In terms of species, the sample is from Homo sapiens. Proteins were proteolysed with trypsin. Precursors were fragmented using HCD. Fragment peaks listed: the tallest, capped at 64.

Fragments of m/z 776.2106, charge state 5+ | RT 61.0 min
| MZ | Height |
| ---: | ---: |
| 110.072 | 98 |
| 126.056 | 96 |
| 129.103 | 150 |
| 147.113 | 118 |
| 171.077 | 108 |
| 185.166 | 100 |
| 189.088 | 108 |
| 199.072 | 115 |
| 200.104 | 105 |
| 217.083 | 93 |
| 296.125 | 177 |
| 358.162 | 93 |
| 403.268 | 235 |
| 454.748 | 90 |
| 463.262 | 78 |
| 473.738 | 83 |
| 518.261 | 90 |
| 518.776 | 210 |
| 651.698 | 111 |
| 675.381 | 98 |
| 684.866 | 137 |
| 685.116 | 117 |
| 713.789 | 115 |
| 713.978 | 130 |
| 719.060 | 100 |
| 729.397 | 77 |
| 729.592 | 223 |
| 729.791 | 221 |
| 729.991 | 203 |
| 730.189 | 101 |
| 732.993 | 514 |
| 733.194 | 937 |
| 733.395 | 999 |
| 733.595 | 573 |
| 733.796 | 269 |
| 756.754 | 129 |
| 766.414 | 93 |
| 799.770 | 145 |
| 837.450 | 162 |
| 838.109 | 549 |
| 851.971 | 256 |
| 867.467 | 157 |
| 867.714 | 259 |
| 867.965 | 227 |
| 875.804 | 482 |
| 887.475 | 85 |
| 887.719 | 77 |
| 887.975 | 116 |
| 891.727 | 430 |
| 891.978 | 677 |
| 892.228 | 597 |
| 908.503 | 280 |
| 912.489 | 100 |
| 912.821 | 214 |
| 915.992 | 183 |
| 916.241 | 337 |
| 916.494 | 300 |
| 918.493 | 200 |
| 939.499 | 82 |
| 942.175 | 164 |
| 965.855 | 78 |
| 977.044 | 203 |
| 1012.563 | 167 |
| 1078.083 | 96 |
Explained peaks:
| m/z | ion |
|---|---|
| 110.072 | Imm-H |
| 129.103 | y1-H2O |
| 147.113 | y1 |
| 189.088 | a2 |
| 199.072 | b2-H2O |
| 217.083 | b2 |
| 296.125 | b3-H2O |
| 358.162 | internal-LDE |
| 403.268 | y4 |
| 518.261 | b11-H2O(2+) |
| 651.698 | y18(3+) |
| 675.381 | y19(3+) |
| 719.060 | y20(3+) |
| 732.993 | y35(5+) |
| 733.194 | y35(5+) isotope |
| 733.395 | y35(5+) 2nd isotope |
| 733.595 | y35(5+) 3rd isotope |
| 756.754 | y21(3+) |
| 799.770 | y22(3+) |
| 838.109 | y23(3+) |
| 851.971 | y16(2+) |
| 875.804 | y24(3+) |
| 918.493 | y25(3+) |
| 942.175 | y26(3+) |
| 965.855 | y27(3+) |
| 977.044 | y18(2+) |
| 1012.563 | y19(2+) |
| 1078.083 | y20(2+) |
Possible sequences:
#1 ESPPPSKTSAAAQLDELMAHLTEMQAKVAVRADAGKK, probability 0.90
Elemental formula: C165H278N48O55S2 | Bond coverage: 14 of 36 | From protein: Leupaxin (LPXN, O60711) | Protein's organism: Homo sapiens | Precursor neutral mass: 3876.017 Da